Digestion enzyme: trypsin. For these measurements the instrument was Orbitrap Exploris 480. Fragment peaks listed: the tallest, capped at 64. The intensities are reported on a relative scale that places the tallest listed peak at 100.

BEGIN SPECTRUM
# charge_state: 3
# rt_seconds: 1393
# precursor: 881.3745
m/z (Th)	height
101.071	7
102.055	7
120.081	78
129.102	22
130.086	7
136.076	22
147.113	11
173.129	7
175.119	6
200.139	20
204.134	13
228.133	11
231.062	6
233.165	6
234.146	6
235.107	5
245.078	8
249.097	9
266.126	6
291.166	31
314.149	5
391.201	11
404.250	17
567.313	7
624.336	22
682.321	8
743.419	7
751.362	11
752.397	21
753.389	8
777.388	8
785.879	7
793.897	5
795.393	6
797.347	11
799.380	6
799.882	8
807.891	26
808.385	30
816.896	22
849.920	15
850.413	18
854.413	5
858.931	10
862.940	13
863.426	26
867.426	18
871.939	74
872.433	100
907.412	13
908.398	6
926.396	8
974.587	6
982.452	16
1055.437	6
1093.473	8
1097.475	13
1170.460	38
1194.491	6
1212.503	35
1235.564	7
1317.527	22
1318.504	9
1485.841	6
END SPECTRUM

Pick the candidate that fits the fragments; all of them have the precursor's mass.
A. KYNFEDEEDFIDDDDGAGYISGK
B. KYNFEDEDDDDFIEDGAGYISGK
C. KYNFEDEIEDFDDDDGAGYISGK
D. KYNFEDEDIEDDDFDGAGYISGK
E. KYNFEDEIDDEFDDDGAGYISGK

KYNFEDEEDFIDDDDGAGYISGK, candidate A. Tally of matched b and y ions: 17 for A, 11 for B, 14 for C, 11 for D and 13 for E.

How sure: confident
Fragment matches: imm E (102.055) | imm F (120.081) | y1-H2O (129.102) | y1-NH3 (130.086) | imm Y (136.076) | y1 (147.113) | y2 (204.134) | internal DD (231.062) | internal ED (245.078) | y3 (291.166) | y4 (404.250) | y5 (567.313) | y6 (624.336) | b5 (682.321) | y8 (752.397) | b6 (797.347) | y9 (867.426) | b7 (926.396) | y10 (982.452) | b8 (1055.437) | y11 (1097.475) | b9 (1170.460) | y12-H2O (1194.491) | y12 (1212.503) | b10 (1317.527)